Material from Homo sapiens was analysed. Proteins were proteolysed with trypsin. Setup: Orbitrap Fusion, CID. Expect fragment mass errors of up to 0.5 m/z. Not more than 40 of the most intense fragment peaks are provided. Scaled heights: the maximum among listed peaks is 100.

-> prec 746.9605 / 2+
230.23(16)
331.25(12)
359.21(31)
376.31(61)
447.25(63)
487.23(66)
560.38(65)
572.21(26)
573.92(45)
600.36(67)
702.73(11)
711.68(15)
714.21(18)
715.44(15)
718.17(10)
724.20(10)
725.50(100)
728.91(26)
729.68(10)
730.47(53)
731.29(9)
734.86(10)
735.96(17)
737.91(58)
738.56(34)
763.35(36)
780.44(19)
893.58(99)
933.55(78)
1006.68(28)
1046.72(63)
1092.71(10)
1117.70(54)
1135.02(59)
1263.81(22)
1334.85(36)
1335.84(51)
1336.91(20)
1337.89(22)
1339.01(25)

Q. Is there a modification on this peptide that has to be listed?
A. Yes, it bears a TMT 6/10/11-plex tag on the N-terminus, acetylation on K5 and a TMT 6/10/11-plex tag on K8.

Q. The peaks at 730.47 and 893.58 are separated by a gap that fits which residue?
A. Gap: 163.11 | Match: tyrosine (Y) | Residue mass: 163.06

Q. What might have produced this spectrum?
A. [+229.1629]-EQIYK[+42.0106]LAK[+229.1629]
Conf.: 99%

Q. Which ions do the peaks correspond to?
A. 376.31 = y1 +K[+229.1629], 560.38 = y3 +LA, 730.47 = y4 +K[+42.0106], 893.58 = y5 +Y, 1006.68 = y6 +I, 359.21 = b1 +[+229.1629]-E, 487.23 = b2 +Q, 600.36 = b3 +I, 763.35 = b4 +Y, 933.55 = b5 +K[+42.0106], 1046.72 = b6 +L, 1117.70 = b7 +A, 331.25 = a1, 447.25 = y2 or y5^2+, 737.91 = precursor-H2O^2+, 731.29 = y4 isotope

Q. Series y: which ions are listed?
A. y1, y3, y4, y5 and y6.

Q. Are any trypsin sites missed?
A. No.

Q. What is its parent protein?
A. Small ribosomal subunit protein uS15 (RPS13, P62277), residues 35 to 42.